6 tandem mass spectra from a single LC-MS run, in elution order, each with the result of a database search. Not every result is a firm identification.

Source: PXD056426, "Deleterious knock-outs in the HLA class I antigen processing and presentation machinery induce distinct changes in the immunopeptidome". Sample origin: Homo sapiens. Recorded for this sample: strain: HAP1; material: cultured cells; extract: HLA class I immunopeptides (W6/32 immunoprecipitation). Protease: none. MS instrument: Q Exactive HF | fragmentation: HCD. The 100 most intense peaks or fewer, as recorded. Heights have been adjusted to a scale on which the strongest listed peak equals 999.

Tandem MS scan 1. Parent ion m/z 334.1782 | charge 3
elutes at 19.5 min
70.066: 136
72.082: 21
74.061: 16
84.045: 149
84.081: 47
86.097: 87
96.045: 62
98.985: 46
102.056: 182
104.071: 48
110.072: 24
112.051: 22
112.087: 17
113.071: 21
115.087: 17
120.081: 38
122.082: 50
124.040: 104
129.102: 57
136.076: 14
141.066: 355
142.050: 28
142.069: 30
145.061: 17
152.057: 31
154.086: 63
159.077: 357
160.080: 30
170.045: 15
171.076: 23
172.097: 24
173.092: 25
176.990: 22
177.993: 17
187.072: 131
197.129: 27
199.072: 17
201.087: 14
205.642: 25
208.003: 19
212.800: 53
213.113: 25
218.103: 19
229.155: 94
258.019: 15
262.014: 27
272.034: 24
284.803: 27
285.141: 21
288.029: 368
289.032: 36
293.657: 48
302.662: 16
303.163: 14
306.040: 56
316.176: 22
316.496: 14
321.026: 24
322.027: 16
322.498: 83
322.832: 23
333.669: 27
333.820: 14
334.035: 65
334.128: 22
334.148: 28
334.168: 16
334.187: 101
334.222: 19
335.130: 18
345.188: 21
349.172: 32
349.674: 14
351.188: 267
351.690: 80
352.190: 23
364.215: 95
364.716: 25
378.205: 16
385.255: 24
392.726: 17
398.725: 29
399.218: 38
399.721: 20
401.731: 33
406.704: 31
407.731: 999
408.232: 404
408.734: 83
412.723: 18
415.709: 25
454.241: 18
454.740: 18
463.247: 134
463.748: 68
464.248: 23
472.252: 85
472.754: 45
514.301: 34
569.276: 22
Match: GESGRERPL
Est. probability: 95%
Other possibilities: none found
Assignments: 70.07: imm. P | 84.05: imm. E-18 | 86.10: imm. L/I | 102.06: imm. E | 112.09: imm. R-17 | 145.06: int. SG | 159.08: a2 | 160.08: a2 iso1 | 187.07: b2 | 229.16: y2 | 364.22: y6^2 | 364.72: y6^2 iso1 | 385.26: y3 | 398.73: y7-18^2 | 399.22: y7-17^2 | 399.72: y7-17^2 iso1 | 407.73: y7^2 | 408.23: y7^2 iso1 | 408.73: y7^2 iso2 | 463.25: y8-18^2 | 463.75: y8-18^2 iso1 | 464.25: y8-18^2 iso2 | 472.25: y8^2 | 472.75: y8^2 iso1 | 514.30: y4

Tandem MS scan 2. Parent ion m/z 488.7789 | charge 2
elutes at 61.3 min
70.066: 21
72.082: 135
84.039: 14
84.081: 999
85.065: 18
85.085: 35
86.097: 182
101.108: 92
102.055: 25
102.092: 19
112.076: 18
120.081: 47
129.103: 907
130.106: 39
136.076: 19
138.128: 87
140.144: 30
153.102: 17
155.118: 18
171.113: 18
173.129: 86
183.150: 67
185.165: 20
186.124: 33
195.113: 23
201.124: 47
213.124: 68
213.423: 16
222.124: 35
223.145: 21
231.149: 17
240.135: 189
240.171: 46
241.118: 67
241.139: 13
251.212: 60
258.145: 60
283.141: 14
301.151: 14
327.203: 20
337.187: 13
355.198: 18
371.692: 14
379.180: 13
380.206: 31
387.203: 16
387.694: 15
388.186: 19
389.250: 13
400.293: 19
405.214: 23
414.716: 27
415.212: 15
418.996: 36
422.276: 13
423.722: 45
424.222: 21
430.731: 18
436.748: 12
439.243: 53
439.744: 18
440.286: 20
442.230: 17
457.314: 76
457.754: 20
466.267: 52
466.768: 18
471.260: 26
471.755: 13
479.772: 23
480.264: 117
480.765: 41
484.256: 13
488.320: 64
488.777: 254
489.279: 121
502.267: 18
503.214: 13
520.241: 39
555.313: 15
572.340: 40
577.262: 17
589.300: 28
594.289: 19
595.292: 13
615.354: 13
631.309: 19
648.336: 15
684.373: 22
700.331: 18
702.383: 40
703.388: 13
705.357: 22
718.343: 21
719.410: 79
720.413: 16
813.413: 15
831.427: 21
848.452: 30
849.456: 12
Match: KSIKDFPAA
Est. probability: 95%
Other possibilities: none found
Assignments: 70.07: imm. P | 84.08: imm. K-17 | 85.09: imm. K-17 iso1 | 86.10: imm. L/I | 101.11: a1 | 120.08: imm. F | 240.14: y3-18 | 241.14: y3-18 iso1 | 258.15: y3 | 387.20: y4-18 | 405.21: y4 | 440.29: b4-17 | 457.31: b4 | 479.77: prec-18^2 | 480.26: prec-17^2 | 480.77: prec-17^2 iso1 | 488.78: prec^2 | 489.28: prec^2 iso1 | 520.24: y5 | 555.31: b5-17 | 572.34: b5 | 631.31: y6-17 | 648.34: y6 | 702.38: b6-17 | 703.39: b6-17 iso1 | 719.41: b6 | 720.41: b6 iso1 | 831.43: y8-17 | 848.45: y8 | 849.46: y8 iso1

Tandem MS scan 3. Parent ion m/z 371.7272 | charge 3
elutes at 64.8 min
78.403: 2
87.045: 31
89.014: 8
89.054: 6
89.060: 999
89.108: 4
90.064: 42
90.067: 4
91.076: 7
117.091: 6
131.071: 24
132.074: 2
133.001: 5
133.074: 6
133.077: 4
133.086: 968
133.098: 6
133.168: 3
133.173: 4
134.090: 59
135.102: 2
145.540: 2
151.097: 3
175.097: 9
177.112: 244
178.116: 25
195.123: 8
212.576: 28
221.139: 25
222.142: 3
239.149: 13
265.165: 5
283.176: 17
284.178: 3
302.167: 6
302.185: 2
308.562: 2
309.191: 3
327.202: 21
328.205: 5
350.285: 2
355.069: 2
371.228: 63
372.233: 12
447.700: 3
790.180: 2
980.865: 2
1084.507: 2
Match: no reliable match

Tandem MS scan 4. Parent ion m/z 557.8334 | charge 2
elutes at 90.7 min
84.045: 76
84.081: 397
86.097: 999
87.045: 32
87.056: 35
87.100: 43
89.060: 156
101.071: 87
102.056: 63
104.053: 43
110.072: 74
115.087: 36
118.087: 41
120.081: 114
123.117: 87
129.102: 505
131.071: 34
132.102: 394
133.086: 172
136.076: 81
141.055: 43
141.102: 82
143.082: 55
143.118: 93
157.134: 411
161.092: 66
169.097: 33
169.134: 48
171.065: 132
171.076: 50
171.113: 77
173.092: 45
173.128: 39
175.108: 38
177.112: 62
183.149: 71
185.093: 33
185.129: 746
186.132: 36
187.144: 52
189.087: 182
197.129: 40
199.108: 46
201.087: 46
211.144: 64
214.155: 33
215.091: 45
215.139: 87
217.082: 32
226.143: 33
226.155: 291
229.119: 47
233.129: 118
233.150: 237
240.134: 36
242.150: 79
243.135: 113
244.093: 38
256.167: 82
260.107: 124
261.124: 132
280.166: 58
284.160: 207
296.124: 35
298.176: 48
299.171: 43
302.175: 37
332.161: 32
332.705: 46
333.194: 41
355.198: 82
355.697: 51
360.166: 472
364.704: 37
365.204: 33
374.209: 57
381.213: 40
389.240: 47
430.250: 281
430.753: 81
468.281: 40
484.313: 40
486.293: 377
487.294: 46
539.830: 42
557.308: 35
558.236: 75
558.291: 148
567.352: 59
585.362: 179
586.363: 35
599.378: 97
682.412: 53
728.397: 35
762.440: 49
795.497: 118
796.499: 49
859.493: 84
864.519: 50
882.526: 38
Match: ALAPYLPKEI
Est. probability: 98%
Other possibilities: none found
Assignments: 84.05: imm. E-18 | 84.08: imm. K-17 | 86.10: imm. L/I | 87.10: imm. L/I iso1 | 102.06: imm. E | 132.10: y1 | 136.08: imm. Y | 157.13: a2 | 185.13: b2 | 186.13: b2 iso1 | 243.14: y2-18 | 256.17: b3 | 332.16: int. APY | 355.20: int. PKE | 374.21: int. PYL | 389.24: y3 | 430.25: y7^2 | 430.75: y7^2 iso1 | 468.28: y4-18 | 486.29: y4 | 487.29: y4 iso1 | 599.38: y5 | 728.40: int. PYLPKE | 762.44: y6 | 859.49: y7

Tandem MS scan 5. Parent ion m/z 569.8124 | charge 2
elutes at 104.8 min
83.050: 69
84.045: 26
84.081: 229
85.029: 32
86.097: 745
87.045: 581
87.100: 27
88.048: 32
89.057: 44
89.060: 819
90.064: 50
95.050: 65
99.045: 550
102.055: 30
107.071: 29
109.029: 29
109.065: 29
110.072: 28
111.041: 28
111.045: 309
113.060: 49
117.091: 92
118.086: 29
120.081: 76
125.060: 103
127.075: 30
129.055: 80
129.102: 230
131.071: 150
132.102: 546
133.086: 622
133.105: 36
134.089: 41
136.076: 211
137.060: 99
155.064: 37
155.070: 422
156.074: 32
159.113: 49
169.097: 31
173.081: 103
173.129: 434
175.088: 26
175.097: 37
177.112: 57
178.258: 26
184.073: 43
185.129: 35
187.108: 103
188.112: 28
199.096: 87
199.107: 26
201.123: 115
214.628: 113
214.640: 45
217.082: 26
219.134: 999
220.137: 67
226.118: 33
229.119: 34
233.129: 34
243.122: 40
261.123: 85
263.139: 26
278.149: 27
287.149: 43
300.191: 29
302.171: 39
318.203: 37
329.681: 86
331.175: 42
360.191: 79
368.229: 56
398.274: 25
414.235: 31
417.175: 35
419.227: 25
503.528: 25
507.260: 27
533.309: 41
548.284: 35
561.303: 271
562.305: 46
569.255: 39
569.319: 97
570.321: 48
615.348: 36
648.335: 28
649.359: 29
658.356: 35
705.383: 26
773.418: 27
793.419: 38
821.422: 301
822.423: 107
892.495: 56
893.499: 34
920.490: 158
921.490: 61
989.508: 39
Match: KLGDFPYVSI
Est. probability: 95%
Other possibilities: none found
Assignments: 84.08: imm. K-17 | 86.10: imm. L/I | 87.10: imm. L/I iso1 | 120.08: imm. F | 132.10: y1 | 133.11: y1 iso1 | 136.08: imm. Y | 201.12: y2-18 | 219.13: y2 | 220.14: y2 iso1 | 300.19: y3-18 | 318.20: y3 | 329.68: b6^2 | 360.19: int. PYV | 414.24: b4 | 417.18: int. GDFP | 507.26: int. FPYV | 533.31: a5 | 561.30: b5 | 562.31: b5 iso1 | 658.36: b6 | 821.42: b7 | 822.42: b7 iso1 | 892.50: a8 | 893.50: a8 iso1 | 920.49: b8 | 921.49: b8 iso1 | 989.51: b9-18

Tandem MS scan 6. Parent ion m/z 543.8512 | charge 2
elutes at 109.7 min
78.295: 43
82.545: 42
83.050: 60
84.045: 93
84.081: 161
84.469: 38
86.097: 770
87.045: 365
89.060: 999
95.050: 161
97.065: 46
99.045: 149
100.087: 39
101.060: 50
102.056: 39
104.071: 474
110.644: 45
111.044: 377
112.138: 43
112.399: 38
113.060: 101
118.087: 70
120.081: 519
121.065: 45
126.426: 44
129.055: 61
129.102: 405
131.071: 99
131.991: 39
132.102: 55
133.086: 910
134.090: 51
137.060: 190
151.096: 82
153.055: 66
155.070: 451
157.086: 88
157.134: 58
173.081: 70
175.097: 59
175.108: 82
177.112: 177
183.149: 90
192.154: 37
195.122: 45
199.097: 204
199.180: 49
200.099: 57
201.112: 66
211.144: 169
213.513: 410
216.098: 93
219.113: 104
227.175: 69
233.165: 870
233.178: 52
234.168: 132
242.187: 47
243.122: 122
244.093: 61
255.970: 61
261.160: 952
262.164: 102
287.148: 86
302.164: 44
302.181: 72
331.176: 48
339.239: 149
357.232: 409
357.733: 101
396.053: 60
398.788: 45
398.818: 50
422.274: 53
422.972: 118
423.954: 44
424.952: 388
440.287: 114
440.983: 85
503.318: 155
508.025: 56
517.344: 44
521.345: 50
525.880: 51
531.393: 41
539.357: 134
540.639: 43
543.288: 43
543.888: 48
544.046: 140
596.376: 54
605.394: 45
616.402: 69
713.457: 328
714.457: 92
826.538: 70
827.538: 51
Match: FLLPIKTVGV
Est. probability: 85%
Other possibilities: something unlisted 15%
Assignments: 84.08: imm. K-17 | 86.10: imm. L/I | 118.09: y1 | 120.08: imm. F | 175.11: y2 | 233.17: a2 | 234.17: a2 iso1 | 261.16: b2 | 262.16: b2 iso1 | 339.24: int. PIK | 357.23: y7^2 | 357.73: y7^2 iso1 | 440.29: int. PIKT | 503.32: y5 | 539.36: int. PIKTV | 596.38: int. PIKTVG | 616.40: y6 | 713.46: y7 | 714.46: y7 iso1 | 826.54: y8 | 827.54: y8 iso1